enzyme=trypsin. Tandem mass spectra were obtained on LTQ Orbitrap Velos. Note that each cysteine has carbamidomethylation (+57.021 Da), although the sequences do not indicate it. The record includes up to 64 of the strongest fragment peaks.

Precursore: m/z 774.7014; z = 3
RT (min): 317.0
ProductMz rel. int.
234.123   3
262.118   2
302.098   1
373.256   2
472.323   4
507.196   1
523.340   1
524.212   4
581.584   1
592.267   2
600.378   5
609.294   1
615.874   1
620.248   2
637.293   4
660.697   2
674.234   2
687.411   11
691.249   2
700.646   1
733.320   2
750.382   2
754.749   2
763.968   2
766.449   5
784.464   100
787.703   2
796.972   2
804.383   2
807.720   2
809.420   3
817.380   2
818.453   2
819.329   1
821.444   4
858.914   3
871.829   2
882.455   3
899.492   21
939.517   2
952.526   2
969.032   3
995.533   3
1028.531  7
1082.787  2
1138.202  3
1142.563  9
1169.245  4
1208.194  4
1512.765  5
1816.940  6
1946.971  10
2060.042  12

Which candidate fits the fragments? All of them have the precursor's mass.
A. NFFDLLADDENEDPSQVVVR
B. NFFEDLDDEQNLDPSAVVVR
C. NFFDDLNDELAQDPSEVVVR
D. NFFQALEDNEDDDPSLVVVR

A, sequence NFFDLLADDENEDPSQVVVR.

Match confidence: 99%
Fragment ions: 373.256 is y3 | 472.323 is y4 | 600.378 is y5 | 687.411 is y6 | 784.464 is y7 | 899.492 is y8 | 1028.531 is y9 | 1142.563 is y10 | 262.118 is b2 | 524.212 is b4 | 637.293 is b5 | 750.382 is b6 | 766.449 is y7-H2O | 882.455 is y8-NH3 | 804.383 is b7-NH3 | 234.123 is a2 | 302.098 is internal ADD